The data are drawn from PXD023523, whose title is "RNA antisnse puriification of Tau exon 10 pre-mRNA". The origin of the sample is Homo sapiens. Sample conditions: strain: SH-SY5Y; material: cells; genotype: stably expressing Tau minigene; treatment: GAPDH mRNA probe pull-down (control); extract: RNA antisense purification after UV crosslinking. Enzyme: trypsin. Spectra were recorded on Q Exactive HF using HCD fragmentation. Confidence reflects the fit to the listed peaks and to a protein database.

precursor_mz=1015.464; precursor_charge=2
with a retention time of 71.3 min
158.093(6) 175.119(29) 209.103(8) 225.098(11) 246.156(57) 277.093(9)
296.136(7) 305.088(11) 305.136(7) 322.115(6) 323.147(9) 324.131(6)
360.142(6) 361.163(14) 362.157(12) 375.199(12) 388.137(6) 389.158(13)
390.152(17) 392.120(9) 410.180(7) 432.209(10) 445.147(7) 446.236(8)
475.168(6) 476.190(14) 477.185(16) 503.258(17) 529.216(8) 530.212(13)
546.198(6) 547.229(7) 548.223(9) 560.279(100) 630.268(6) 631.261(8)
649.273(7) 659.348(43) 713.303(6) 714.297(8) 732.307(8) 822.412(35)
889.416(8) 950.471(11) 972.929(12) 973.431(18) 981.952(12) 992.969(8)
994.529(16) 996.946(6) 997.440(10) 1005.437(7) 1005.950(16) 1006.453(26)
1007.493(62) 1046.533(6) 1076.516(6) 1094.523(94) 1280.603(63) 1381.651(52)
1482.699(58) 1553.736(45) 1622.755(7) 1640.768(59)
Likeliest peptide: not identified
Observed mass: 2028.913 Da